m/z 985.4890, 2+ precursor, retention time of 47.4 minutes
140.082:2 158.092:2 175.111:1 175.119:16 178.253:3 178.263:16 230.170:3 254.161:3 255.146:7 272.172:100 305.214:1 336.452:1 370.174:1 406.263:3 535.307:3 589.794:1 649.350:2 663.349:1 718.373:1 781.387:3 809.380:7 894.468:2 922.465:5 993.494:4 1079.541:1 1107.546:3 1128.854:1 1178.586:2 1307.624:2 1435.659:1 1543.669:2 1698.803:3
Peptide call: [+304.2071]-TENC[+57.0215]IANAEYIDPR - high, 99%
Mods: a TMTpro tag on the N-terminus and carbamidomethylation on C4 | Formula: C77[13C]7H133N21[15N]2O29S | Precursor mass error: +5.0 ppm | Bonds covered: 11 of 13 | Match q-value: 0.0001 | Species: Mus musculus | Order not shown by the fragments: Y10-D12
Marked peaks: 158.092 y1-NH3, 175.119 y1, 254.161 y2-H2O, 255.146 y2-NH3, 272.172 y2, 305.214 cleaved tag, 370.174 y3-NH3, 406.263 b1, 535.307 b2, 649.350 b3, 663.349 y5, 781.387 a4, 809.380 b4, 894.468 a5, 922.465 b5, 993.494 b6, 1107.546 b7, 1178.586 b8, 1307.624 b9, 1435.659 y12, 1698.803 b12

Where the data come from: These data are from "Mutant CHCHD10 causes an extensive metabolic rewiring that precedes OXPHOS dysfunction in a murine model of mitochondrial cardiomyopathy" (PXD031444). The sample is from Mus musculus. Recorded for this sample: material: heart. The proteins were cleaved with trypsin. The peptide ions were fragmented by HCD; the mass spectrometer was Orbitrap Fusion Lumos.